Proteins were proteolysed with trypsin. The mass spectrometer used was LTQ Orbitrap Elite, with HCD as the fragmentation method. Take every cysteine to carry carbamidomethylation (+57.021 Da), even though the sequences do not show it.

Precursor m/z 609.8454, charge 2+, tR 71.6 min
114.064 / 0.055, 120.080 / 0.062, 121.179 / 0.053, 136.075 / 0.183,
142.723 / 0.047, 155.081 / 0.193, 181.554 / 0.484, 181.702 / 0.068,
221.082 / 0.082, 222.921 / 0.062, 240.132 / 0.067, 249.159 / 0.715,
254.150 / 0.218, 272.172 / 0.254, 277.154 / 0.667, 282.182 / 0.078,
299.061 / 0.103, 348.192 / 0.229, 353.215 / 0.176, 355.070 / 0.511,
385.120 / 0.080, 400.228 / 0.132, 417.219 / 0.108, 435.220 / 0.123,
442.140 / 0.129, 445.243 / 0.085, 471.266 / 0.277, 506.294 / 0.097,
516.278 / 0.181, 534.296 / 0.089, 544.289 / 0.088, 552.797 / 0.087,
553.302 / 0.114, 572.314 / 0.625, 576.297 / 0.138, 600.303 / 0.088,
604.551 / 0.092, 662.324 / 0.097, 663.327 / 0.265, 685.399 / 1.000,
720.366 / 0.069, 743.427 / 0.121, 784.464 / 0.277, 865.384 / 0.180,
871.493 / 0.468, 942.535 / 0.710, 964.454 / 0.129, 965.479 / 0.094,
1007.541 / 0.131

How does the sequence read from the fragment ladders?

The precursor appears at m/z 609.8454 with charge 2+; its neutral mass is 1217.676 Da.

y ions in order from the C-terminus, measured from water plus a proton (19.018):
y2 272.172: +253.154 = possibly P + R (order not shown)
y3 400.228: +128.056 = Q
y4 471.266: +71.038 = A
y5 572.314: +101.048 = T
y6 685.399: +113.085 = L/I
y7 784.464: +99.065 = V
y8 871.493: +87.029 = S
y9 942.535: +71.042 = A
MH+ - last y ion: 276.15 = possibly L/I + Y (order not shown)

b ladder, starting at 1.007 for a proton, read from the N-terminus:
b2 277.154: +276.147 = possibly L/I + Y (order not shown)
b3 348.192: +71.038 = A
b4 435.220: +87.028 = S
b5 534.296: +99.076 = V

These steps get as far as [gap 276.147]ASVLTAQ[gap 253.154], leaving the gaps open. I and L are not distinguished.

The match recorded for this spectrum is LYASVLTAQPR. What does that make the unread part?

276.147 = LY (calculated 276.147)
253.154 = PR (calculated 253.154)
Peptide mass: 1217.677 Da (calculated).

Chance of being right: 99%
Annotated peaks:
  136.075 Y immonium
  249.159 a2+
  272.172 y2+
  277.154 b2+
  348.192 b3+
  400.228 y3+
  417.219 b4-H2O+
  435.220 b4+
  471.266 y4+
  506.294 a5+
  516.278 b5-H2O+
  534.296 b5+
  544.289 y10-H2O++
  553.302 y10++
  572.314 y5+
  685.399 y6+
  784.464 y7+
  871.493 y8+
  942.535 y9+